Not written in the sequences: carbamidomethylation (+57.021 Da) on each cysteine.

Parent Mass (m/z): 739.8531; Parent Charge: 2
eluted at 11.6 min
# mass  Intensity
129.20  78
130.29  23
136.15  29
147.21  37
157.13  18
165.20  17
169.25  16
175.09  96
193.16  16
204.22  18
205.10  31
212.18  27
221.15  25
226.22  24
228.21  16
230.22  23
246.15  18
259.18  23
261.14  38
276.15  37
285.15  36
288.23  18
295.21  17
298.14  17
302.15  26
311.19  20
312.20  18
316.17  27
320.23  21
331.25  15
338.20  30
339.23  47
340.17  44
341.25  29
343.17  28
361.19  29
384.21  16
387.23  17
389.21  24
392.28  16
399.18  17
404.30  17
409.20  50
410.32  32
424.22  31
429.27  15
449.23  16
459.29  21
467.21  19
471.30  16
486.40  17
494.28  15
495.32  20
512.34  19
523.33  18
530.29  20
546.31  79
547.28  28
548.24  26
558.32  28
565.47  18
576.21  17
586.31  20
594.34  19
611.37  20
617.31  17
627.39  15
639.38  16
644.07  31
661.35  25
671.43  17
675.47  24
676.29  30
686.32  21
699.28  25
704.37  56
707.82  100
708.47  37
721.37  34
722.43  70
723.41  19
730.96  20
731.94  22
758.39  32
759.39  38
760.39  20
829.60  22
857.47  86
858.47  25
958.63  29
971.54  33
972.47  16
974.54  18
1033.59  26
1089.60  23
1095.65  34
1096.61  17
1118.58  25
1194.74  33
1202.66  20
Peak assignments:
175.09	y1 +R
312.20	y2 +H
409.20	y3 +P
546.31	y4 +H
661.35	y5 +D
760.39	y6 +V
857.47	y7 +P
429.27	y7^2+
971.54	y8 +N
486.40	y8^2+
1118.58	y9 +F
361.19	b3 +MTQ
157.13	y1-H2O
295.21	y2-NH3
343.17	b3-H2O
205.10	a2
594.34	a5
730.96	precursor-H2O^2+
547.28	y4 M+1
858.47	y7 M+1
972.47	y8 M+1
Best match: MTQFNPVDHPHR
Probability correct: 99%
Next best: none
Modified residues: none | Theoretical neutral mass: 1477.6885 Da | Precursor mass error: +2.1 ppm | Explained intensity: 25% | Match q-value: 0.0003 | Protein: Galactose-1-phosphate uridylyltransferase (galT, P09148) | Protein's organism: Escherichia coli

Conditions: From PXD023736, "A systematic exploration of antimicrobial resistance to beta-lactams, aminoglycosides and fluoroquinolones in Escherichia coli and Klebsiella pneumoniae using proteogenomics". The sample was taken from Escherichia coli. Conditions of this sample: material: cell pellet; medium: Mueller-Hinton II broth; time: overnight culture. Protease for the digest: trypsin. Instrument: Orbitrap Fusion Lumos, HCD. The fragment scans are low resolution (about ±0.5 m/z).